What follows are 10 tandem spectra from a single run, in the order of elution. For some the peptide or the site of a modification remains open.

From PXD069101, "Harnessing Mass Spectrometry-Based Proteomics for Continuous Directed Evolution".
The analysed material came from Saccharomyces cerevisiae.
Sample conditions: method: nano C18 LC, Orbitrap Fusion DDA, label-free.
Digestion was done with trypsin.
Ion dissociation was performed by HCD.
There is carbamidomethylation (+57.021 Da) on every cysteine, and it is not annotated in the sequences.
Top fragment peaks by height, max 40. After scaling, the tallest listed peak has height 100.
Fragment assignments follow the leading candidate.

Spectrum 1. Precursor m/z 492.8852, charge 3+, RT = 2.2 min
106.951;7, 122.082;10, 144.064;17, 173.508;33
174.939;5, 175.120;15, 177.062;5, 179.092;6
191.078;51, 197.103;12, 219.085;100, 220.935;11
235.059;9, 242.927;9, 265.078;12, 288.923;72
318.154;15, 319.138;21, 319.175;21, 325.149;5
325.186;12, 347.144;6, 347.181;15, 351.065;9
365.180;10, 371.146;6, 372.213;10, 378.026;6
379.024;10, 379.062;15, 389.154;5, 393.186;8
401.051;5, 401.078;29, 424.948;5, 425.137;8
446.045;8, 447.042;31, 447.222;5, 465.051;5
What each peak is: none
Top candidate: not identified

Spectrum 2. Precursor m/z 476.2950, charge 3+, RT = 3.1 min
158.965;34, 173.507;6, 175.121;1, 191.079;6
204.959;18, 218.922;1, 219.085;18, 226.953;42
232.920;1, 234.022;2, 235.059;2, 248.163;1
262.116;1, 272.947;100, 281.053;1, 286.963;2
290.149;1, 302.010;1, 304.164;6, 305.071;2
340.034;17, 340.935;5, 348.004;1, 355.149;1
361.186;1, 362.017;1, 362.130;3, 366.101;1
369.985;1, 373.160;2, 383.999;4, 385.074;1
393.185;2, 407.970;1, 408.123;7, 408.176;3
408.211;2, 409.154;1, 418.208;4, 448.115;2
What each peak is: none
Top candidate: unidentified

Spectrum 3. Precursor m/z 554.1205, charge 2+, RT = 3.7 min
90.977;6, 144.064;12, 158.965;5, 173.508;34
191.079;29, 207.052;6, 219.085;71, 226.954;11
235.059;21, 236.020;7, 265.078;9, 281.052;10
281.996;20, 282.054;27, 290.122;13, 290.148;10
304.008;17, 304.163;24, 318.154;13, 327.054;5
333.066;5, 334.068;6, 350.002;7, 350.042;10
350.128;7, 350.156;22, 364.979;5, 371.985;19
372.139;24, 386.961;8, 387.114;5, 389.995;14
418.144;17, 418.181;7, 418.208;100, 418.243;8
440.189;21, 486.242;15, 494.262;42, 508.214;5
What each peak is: none
Top candidate: unidentified

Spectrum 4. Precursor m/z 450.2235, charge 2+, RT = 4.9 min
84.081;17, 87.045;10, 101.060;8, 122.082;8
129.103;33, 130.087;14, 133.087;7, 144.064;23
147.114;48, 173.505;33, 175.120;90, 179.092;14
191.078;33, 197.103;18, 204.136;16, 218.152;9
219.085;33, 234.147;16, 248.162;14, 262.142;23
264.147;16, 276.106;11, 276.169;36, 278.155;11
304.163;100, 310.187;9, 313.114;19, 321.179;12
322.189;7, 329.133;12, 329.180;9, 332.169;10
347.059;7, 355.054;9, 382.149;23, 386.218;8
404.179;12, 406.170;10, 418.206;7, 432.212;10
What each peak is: none
Top candidate: unassigned

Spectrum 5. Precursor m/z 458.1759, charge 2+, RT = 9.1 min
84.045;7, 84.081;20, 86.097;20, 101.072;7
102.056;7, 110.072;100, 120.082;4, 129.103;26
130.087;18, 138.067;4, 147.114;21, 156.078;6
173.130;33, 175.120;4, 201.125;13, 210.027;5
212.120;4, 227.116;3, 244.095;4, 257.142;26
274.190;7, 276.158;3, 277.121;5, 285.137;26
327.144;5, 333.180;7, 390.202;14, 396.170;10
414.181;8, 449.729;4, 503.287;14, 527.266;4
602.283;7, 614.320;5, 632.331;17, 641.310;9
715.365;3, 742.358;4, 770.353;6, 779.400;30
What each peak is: none
Top candidate: no reliable match

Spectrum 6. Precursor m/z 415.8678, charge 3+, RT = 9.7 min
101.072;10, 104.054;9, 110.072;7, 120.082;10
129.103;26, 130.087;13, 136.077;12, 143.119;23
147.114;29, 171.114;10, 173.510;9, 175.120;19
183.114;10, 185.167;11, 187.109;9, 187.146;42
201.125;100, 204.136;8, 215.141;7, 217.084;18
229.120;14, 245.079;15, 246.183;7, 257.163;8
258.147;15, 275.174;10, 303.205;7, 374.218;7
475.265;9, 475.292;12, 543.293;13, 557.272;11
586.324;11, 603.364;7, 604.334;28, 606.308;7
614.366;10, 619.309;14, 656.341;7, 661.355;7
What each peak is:
mz,ion
104.054,immonium M
110.072,immonium H
129.103,y1-H2O
130.087,y1-NH3
147.114,y1
187.146,a2
215.141,b2
258.147,y2-H2O
557.272,y5
656.341,y6
Top candidate: TIDEMVGHSEK (fair)

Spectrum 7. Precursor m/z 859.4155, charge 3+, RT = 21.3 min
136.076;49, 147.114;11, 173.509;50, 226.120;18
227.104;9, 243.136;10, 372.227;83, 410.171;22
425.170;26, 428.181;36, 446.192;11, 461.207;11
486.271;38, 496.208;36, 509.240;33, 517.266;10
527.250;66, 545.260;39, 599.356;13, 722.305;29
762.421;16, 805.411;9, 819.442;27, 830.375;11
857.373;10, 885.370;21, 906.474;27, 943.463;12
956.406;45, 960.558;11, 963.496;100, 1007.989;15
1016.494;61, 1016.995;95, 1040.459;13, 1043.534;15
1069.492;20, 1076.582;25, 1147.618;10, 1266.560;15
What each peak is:
mz,ion
136.076,immonium Y
147.114,y1
226.120,int. PQ
227.104,int. PE
372.227,y3
425.170,int. PPDD
428.181,b5-H2O
446.192,b5
461.207,int. APEY
486.271,y4
496.208,int. PPDDA
517.266,a6
527.250,b6-H2O
545.260,b6
599.356,y5
762.421,y6
819.442,y7
906.474,y8
963.496,y9
1007.989,y19-NH3 2+
1016.494,y19 2+
1016.995,y19 2+ isotope
1040.459,b11
1076.582,y10
1147.618,y11
1266.560,b13
Top candidate: TADGTVPPDDAPEYAIGSGYLNPQK (firm)
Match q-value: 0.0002

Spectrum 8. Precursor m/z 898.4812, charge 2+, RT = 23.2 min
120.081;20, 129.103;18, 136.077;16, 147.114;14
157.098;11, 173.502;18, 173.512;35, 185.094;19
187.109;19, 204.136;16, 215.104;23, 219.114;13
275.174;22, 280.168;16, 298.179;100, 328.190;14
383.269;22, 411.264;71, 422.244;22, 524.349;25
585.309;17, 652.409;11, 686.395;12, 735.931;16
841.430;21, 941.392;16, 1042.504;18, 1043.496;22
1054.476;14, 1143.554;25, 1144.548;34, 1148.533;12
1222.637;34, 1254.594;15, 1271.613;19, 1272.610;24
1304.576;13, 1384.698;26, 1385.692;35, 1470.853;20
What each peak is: none
Top candidate: unassigned

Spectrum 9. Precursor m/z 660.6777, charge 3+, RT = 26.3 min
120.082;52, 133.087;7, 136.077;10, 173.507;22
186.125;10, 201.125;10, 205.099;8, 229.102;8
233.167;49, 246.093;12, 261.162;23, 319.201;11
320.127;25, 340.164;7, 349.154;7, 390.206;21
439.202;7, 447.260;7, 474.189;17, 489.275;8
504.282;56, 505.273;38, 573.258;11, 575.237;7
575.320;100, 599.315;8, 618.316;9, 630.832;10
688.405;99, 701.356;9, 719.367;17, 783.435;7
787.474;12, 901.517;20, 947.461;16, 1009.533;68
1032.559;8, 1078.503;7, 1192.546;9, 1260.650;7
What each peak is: none
Top candidate: no reliable match

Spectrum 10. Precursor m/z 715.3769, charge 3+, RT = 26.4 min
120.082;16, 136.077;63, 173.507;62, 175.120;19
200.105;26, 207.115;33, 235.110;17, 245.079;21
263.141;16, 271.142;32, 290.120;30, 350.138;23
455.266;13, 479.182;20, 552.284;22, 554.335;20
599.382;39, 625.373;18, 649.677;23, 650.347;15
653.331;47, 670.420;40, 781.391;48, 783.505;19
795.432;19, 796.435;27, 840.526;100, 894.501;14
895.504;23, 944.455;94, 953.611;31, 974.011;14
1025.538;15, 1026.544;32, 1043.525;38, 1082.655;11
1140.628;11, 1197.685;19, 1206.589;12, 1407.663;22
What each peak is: none
Top candidate: not identified